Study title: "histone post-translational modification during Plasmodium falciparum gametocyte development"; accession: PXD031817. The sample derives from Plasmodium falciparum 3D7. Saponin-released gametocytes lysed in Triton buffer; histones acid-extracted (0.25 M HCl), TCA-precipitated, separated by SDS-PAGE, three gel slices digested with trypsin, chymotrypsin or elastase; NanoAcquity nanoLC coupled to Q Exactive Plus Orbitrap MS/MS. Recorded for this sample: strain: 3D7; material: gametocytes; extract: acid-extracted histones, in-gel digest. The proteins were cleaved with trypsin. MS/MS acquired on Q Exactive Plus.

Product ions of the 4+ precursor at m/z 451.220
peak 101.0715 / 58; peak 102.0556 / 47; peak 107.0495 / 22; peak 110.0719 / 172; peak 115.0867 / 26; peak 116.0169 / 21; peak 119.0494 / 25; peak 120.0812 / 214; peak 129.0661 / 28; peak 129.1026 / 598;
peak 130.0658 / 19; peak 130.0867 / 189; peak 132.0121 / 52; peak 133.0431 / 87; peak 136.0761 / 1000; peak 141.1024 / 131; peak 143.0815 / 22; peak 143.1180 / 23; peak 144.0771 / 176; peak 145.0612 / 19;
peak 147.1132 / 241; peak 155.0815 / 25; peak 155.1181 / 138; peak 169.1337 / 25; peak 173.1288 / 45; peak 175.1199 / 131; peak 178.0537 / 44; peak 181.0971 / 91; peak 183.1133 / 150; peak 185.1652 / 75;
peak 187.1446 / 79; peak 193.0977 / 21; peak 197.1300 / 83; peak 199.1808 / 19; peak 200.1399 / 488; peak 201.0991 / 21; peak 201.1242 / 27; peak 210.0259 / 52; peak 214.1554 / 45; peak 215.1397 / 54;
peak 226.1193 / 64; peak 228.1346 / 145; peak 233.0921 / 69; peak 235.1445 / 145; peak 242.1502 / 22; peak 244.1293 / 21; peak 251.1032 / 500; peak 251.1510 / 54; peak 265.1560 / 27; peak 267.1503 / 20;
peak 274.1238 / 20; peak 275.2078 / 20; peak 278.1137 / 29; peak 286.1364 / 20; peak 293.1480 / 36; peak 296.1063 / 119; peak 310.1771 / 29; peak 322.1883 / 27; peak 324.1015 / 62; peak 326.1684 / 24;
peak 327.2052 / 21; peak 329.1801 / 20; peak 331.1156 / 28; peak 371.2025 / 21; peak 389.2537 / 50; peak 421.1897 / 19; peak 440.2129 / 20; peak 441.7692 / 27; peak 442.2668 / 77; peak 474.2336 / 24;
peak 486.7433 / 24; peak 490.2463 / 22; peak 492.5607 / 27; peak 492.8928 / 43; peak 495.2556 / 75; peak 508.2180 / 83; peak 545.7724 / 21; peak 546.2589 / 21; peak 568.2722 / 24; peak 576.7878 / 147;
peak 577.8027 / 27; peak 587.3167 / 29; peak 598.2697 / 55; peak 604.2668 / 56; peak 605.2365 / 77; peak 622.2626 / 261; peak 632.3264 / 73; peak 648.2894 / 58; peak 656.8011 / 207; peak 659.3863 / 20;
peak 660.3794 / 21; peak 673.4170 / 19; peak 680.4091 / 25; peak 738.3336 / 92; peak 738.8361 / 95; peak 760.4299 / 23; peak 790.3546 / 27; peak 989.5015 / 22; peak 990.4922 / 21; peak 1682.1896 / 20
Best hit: NIVYC(+57.02)YNDKNENKK
Match confidence: 99%
Competing matches: none found
Modifications: carbamidomethylation on C5 | Calculated monoisotopic mass: 1800.8465 Da | Intensity explained: 45% | Bond coverage: 9 of 13 | Protein: Tudor staphylococcal nuclease (PF3D7_1136300, Q8II01) | Protein's organism: Plasmodium falciparum | Neutral mass: 1800.851 Da
Peaks accounted for: 136.0761 = imm Y; 129.1026 = y1-H2O; 200.1399 = a2; 147.1132 = y1; 656.8011 = y10^2; 130.0867 = y1-NH3; 576.7878 = y9^2; 228.1346 = b2; 738.8361 = y11^2+i; 738.3336 = y11^2; 133.0431 = imm C(cam); 495.2556 = y8^2; 648.2894 = y10-NH3^2; 389.2537 = y3; 102.0556 = imm E; 492.8928 = y11^3+i; 310.1771 = b3-NH3; 492.5607 = y11^3; 486.7433 = y8-NH3^2; 568.2722 = y9-NH3^2; 760.4299 = y6; 989.5015 = y8; 327.2052 = b3; 275.2078 = y2